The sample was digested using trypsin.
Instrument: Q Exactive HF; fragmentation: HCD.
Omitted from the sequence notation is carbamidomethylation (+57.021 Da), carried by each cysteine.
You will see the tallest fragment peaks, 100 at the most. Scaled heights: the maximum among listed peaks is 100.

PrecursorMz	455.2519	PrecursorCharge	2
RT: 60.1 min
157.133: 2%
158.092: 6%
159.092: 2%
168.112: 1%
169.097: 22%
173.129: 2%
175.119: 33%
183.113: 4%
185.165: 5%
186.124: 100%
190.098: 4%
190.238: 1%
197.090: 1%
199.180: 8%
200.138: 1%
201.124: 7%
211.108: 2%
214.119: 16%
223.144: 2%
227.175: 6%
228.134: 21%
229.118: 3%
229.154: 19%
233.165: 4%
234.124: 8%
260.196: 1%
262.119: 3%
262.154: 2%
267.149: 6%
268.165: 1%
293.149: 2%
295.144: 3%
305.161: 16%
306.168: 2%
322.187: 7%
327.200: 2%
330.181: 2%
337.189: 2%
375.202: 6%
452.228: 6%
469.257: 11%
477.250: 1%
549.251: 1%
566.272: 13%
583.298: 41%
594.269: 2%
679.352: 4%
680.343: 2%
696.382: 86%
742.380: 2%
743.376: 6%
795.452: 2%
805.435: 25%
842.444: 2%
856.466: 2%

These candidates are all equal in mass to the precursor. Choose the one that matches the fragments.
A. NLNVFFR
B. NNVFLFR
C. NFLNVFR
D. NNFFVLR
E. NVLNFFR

Choice E (NVLNFFR).

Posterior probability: 99%
Fragment matches: 158.092 (y1-NH3), 175.119 (y1), 186.124 (a2), 197.090 (b2-NH3), 200.138 (int. LN-CO), 214.119 (b2), 228.134 (int. LN), 234.124 (int. NF-CO), 262.119 (int. NF), 267.149 (int. FF-CO), 295.144 (int. FF), 305.161 (y2-NH3), 322.187 (y2), 327.200 (b3), 375.202 (int. LNF), 452.228 (y3-NH3), 469.257 (y3), 566.272 (y4-NH3), 583.298 (y4), 679.352 (y5-NH3), 696.382 (y5), 795.452 (y6)